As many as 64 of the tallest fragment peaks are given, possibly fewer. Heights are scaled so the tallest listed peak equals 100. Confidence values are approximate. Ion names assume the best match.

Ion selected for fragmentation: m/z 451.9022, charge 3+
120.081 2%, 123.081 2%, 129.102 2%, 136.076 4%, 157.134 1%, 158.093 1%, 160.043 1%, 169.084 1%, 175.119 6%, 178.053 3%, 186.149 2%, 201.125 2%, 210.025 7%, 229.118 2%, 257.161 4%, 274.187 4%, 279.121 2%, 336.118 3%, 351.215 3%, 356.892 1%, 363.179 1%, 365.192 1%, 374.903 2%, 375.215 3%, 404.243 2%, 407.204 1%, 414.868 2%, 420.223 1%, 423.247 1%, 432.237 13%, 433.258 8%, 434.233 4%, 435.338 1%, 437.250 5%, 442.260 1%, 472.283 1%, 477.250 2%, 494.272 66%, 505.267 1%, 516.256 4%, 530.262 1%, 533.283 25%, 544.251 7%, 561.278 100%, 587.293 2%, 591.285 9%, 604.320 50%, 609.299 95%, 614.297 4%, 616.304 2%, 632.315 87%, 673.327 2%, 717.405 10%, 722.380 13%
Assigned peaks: 120.081 -> Imm-F, 136.076 -> Imm-Y, 158.093 -> y1-NH3, 175.119 -> y1, 201.125 -> internal-LD-CO, 229.118 -> internal-LD, 257.161 -> y2-NH3, 274.187 -> y2, 336.118 -> internal-DGY, 375.215 -> b3, 404.243 -> a4, 420.223 -> y3-NH3, 432.237 -> b4, 437.250 -> y3, 477.250 -> y4-NH3, 494.272 -> y4, 533.283 -> a5, 544.251 -> b5-NH3, 561.278 -> b5, 591.285 -> y5-H2O, 604.320 -> a6, 609.299 -> y5, 632.315 -> b6, 722.380 -> y6
Candidates, best first: {"RAFGEALDGYVR": 0.99}
Formula: C60H92N18O18; Calculated monoisotopic mass: 1352.6837 Da; Precursor mass error: +0.8 ppm; Intensity explained: 87%; Cleavages seen: 9 of 11; Protein's organism: Chlamydomonas reinhardtii; Order taken from the database: R1-F3

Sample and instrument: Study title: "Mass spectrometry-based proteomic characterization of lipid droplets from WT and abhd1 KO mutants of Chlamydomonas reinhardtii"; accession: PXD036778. The sample was sourced from Chlamydomonas reinhardtii. Lipid droplets isolated by sucrose gradient flotation from French-press lysed N-starved cells, detergent and salt washed, trypsin digested, nanoLC-MS/MS on Q Exactive HF, label-free. Sample conditions: material: isolated lipid droplets; treatment: nitrogen starvation; genotype: abhd1-1 knockout. For digestion, trypsin was used. The experiment used Q Exactive HF as its mass spectrometer.